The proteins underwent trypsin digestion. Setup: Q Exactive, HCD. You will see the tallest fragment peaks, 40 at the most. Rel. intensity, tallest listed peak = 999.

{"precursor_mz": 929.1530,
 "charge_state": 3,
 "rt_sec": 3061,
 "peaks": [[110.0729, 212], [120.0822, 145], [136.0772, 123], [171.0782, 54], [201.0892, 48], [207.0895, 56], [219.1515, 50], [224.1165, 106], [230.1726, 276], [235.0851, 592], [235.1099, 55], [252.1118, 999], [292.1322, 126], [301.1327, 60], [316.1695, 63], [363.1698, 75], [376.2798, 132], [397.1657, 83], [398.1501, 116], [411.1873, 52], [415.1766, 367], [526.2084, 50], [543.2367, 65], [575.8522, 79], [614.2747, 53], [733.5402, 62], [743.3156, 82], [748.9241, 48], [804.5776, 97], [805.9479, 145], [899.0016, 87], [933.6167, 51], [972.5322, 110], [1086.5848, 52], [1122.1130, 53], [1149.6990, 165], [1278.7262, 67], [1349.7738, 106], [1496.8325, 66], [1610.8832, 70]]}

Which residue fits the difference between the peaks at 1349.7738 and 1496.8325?
The spacing comes out at 147.0587. That corresponds to phenylalanine (F), residue mass 147.0684.

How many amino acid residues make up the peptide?
It contains 20 residues.

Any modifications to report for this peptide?
Yes, it bears a TMT 6/10/11-plex tag on K19 and a TMT 6/10/11-plex tag on K20.

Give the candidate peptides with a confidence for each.
NHYQAEVFSVNFAESEEAK(tmt)K(tmt) [99%]

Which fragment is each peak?
y1 at 376.2798, y2 at 733.5402, y3 at 804.5776, y4 at 933.6167, y6 at 1149.6990, y7 at 1278.7262, y8 at 1349.7738, y9 at 1496.8325, y9^2 at 748.9241, y10 at 1610.8832, y10^2 at 805.9479, y12^2 at 899.0016, y13^2 at 972.5322, y15^2 at 1086.5848, y16^2 at 1122.1130, b2 at 252.1118, b3 at 415.1766, b4 at 543.2367, b5 at 614.2747, b6 at 743.3156, b2-NH3 at 235.0851, b3-H2O at 397.1657, b3-NH3 at 398.1501, b4-NH3 at 526.2084, a2 at 224.1165, int(AE) at 201.0892, int(FS) at 235.1099, int(YQ) at 292.1322, int(HY) at 301.1327, int(YQA) at 363.1698, immonium H at 110.0729, immonium F at 120.0822, immonium Y at 136.0772, tag ion at 230.1726

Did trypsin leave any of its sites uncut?
1 in total, after K19.

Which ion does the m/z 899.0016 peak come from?
m/z 899.0016: y12^2, the last 12 residues (SVNFAESEEAKK), charge 2+.

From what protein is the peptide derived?
Alpha-1-antitrypsin 1-1 (Serpina1a, P07758, Mus musculus), residues 154 to 173; the same sequence is also encoded elsewhere (other genes: 4).